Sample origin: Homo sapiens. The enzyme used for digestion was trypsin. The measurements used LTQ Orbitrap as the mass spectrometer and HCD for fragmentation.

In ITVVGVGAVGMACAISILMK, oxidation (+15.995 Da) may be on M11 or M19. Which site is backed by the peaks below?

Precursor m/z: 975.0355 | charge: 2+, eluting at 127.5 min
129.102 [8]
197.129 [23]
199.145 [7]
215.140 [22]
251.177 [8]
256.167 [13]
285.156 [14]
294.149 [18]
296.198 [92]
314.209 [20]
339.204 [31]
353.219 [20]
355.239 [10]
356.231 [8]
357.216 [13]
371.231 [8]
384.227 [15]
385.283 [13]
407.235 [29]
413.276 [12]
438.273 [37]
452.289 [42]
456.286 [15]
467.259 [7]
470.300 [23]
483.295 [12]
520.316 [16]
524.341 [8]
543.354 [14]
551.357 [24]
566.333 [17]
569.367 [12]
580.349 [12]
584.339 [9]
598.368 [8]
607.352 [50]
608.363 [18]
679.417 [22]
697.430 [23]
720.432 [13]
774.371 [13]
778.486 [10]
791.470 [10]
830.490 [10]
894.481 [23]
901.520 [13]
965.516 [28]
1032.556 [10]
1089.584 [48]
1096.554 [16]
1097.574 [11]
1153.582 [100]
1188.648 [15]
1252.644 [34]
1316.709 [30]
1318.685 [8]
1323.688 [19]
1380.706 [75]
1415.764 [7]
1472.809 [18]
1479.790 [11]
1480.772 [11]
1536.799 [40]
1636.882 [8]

It is M19, and not M11, that fits y3 at 407.235, y5 at 607.352 and y9 at 965.516. It sits on M19: ITVVGVGAVGMACAISILM[Oxidation]K.

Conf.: secure
Fragment ions: {"129.102": "y1-18", "197.129": "b2-18", "199.145": "internal VV", "215.140": "b2", "256.167": "internal VVG", "285.156": "internal GVGA", "294.149": "y2", "296.198": "b3-18", "314.209": "b3", "357.216": "internal TVVG", "385.283": "a4", "407.235": "y3", "413.276": "b4", "452.289": "b5-18", "470.300": "b5", "520.316": "y4", "543.354": "y5-64", "551.357": "b6-18", "569.367": "b6", "607.352": "y5", "679.417": "b8-18", "697.430": "b8", "720.432": "y6", "778.486": "b9-18", "791.470": "y7", "894.481": "y8", "901.520": "y9-64", "965.516": "y9", "1032.556": "y10-64", "1089.584": "y11-64", "1096.554": "y10", "1153.582": "y11", "1188.648": "y12-64", "1252.644": "y12", "1316.709": "y14-64", "1323.688": "y13", "1380.706": "y14", "1472.809": "y16-64", "1479.790": "y15", "1536.799": "y16"}